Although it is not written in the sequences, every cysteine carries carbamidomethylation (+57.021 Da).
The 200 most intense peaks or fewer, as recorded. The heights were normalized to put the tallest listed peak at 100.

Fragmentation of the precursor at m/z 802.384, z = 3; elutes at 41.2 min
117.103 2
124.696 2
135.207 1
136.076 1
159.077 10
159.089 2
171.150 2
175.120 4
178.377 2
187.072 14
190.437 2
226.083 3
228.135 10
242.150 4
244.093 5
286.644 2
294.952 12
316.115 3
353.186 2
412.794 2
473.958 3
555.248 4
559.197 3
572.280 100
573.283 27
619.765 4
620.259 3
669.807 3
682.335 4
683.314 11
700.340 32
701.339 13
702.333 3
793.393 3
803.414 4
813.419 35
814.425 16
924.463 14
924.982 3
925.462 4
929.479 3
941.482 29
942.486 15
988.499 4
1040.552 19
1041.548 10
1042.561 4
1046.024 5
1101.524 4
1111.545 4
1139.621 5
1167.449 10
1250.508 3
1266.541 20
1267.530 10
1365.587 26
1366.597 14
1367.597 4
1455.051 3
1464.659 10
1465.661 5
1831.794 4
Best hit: DAENEINEHDVVVQLQPNGER
Confidence in the match: almost certain, 99%
Monoisotopic mass: 2404.1255 Da; Share of listed intensity explained: 80%; Cleavages seen: 12 of 20; Neutral mass: 2404.130 Da
Peak assignments:
| m/z | ion |
|---|---|
| 159.077 | a2 |
| 175.120 | y1 |
| 187.072 | b2 |
| 226.083 | internal-EN-H2O |
| 228.135 | internal-IN |
| 242.150 | internal-QL |
| 244.093 | internal-EN |
| 286.644 | y5 2+ |
| 316.115 | b3 |
| 559.197 | b5 |
| 572.280 | y5 |
| 573.283 | y5 M+1 |
| 682.335 | y6-H2O |
| 683.314 | y6-NH3 |
| 700.340 | y6 |
| 701.339 | y6 M+1 |
| 813.419 | y7 |
| 814.425 | y7 M+1 |
| 924.463 | y8-NH3 |
| 925.462 | y8-NH3 M+1 |
| 941.482 | y8 |
| 942.486 | y8 M+1 |
| 988.499 | y17 2+ |
| 1040.552 | y9 |
| 1041.548 | y9 M+1 |
| 1042.561 | y9 M+2 |
| 1101.524 | y19-NH3 2+ |
| 1139.621 | y10 |
| 1167.449 | b10 |
| 1365.587 | b12 |
| 1366.597 | b12 M+1 |
| 1367.597 | b12 M+2 |
| 1464.659 | b13 |
| 1465.661 | b13 M+1 |

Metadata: Organism of origin: Homo sapiens. The technique used to fragment the peptides was HCD.